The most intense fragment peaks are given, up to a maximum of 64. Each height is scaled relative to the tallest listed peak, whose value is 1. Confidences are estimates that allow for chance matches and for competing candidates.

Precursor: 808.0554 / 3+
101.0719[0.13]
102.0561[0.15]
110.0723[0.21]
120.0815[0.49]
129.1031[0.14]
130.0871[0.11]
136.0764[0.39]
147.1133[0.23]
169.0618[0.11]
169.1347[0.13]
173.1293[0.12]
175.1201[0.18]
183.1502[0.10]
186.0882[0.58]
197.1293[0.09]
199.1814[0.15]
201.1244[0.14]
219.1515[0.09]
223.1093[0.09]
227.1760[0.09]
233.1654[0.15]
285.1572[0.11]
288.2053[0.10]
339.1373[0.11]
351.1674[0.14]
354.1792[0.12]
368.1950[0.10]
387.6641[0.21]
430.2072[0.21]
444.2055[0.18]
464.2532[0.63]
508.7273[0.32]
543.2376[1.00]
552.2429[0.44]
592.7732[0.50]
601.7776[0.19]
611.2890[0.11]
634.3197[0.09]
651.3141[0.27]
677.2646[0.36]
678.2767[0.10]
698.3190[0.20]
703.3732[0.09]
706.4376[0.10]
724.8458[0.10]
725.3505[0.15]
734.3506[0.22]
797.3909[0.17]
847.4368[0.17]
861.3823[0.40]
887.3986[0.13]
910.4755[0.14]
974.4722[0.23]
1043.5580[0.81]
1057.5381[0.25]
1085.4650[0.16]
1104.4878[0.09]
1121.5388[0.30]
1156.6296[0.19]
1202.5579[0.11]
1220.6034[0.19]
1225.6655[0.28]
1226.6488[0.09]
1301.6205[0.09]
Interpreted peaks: y1 (147.1133); y4 (464.2532); y5 (611.2890); y6 (698.3190); y7 (861.3823); y8 (974.4722); y9 (1121.5388); y10 (1220.6034); b6 (677.2646); b6++ (339.1373); b7++ (387.6641); b8 (887.3986); b8++ (444.2055); b9++ (508.7273); b10++ (552.2429); b11 (1202.5579); b11++ (601.7776); b12 (1301.6205); b12++ (651.3141); b13++ (724.8458); y1-H2O (129.1031); y1-NH3 (130.0871); y6-CH4SO (634.3197); y7-CH4SO (797.3909); y8-CH4SO (910.4755); y9-CH4SO (1057.5381); b10-H2O (1085.4650); b10-H2O++ (543.2376); b11-H2O++ (592.7732); imm. E (102.0561); imm. H (110.0723); imm. F (120.0815); imm. Y (136.0764); b13++ iso1 (725.3505)
Best match: HTHEGDPLESVVFIYSM[Oxidation]PGYK
Probability correct: 0.99
Modifications: oxidation on M17; Formula: C110H160N26O34S; Monoisotopic mass: 2421.1311 Da; Intensity explained: 63%; Bond coverage: 13 of 20; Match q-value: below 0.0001; Species: Homo sapiens; Measured neutral mass: 2421.144 Da; Order taken from the database: H1-D6, P18-Y20

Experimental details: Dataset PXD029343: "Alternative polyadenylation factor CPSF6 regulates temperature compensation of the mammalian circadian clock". The sample under study is from Homo sapiens. Sample details: strain: U-2 OS; material: cells. The protease used was trypsin. Recorded with HCD fragmentation (instrument: Q Exactive HF).